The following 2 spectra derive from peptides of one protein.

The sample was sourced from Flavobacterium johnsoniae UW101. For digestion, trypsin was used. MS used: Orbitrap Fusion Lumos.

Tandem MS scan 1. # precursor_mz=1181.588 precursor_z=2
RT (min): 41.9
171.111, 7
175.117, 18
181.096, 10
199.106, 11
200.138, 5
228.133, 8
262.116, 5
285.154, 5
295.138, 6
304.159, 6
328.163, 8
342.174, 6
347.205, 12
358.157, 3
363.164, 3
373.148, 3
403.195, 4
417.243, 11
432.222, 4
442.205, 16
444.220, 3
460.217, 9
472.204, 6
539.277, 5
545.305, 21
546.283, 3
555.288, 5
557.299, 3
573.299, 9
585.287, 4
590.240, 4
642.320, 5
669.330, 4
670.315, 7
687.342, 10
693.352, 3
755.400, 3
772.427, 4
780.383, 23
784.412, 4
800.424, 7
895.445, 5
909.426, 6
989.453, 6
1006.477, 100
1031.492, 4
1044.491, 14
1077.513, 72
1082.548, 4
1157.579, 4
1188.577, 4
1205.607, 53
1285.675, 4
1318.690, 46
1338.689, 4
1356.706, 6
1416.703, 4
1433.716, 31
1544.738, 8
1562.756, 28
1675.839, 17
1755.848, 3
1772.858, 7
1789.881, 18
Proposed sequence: PTFGGINLEDIKAPESFEIER
Chance of being right: 99%
Interpreted peaks: 1006.477 [y8], 1077.513 [y9], 1205.607 [y10], 1318.690 [y11], 1433.716 [y12], 1562.756 [y13], 780.383 [y6], 545.305 [a6], 1789.881 [y15], 175.117 [y1], 1675.839 [y14], 442.205 [b5-H2O], 1044.491 [b10], 417.243 [y3], 199.106 [b2], 181.096 [b2-H2O], 687.342 [b7], 460.217 [b5], 573.299 [b6], 228.133 [internal IN], 328.163 [b3-H2O], 1544.738 [y13-H2O], 670.315 [b7-NH3], 171.111 [a2], 800.424 [b8], 1772.858 [y15-NH3], 989.453 [y8-NH3], 1356.706 [b13], 472.204 [internal NLED], 342.174 [internal GGIN], 909.426 [y7], 304.159 [y2], 262.116 [internal FGG], 285.154 [internal GIN], 555.288 [b6-H2O], 895.445 [y15^2], 200.138 [internal KA], 590.240 [internal PESFE], 772.427 [a8], 403.195 [b4], 1157.579 [b11], 432.222 [a5], 1082.548 [y19^2], 1416.703 [y12-NH3], 1285.675 [b12], 1338.689 [b13-H2O], 669.330 [b7-H2O], 1188.577 [y10-NH3], 693.352 [y5], 358.157 [internal LED], 546.283 [y4], 363.164 [internal TFGG]

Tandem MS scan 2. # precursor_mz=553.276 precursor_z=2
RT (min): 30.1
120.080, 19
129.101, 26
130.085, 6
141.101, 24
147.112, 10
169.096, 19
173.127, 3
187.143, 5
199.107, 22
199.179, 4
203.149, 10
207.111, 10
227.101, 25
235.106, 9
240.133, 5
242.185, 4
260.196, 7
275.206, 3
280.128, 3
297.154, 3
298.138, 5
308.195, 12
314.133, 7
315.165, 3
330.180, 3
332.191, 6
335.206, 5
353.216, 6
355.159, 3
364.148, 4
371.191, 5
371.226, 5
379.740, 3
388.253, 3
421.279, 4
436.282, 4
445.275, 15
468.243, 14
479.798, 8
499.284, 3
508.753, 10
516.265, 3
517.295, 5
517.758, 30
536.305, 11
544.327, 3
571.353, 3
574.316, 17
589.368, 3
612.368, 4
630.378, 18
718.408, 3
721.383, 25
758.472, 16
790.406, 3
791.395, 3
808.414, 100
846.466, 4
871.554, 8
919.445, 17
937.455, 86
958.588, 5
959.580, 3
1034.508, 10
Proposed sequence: APESFEIER[Dimethyl]
Chance of being right: 90%
Interpreted peaks: 808.414 [y6], 937.455 [y7], 517.758 [y8^2], 721.383 [y5], 227.101 [internal PE], 141.101 [a2], 199.107 [internal PE-CO], 120.080 [Imm-F], 169.096 [b2], 919.445 [y7-H2O], 574.316 [y4], 445.275 [y3], 207.111 [internal SF-CO], 203.149 [y1], 508.753 [y8-H2O^2], 1034.508 [y8], 235.106 [internal SF], 314.133 [internal PES], 332.191 [y2], 298.138 [b3], 364.148 [internal ESF], 280.128 [b3-H2O], 790.406 [y6-H2O], 315.165 [y2-NH3], 791.395 [y6-NH3]

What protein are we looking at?
Malate dehydrogenase (Oxaloacetate-decarboxylating) (NADP(+))., Phosphate acetyltransferase (Fjoh_1651, A5FJD9).

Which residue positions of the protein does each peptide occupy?
PTFGGINLEDIKAPESFEIER (129-149), APESFEIER (141-149).

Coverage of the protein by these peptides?
Of 763 residues, they cover 21 (3%).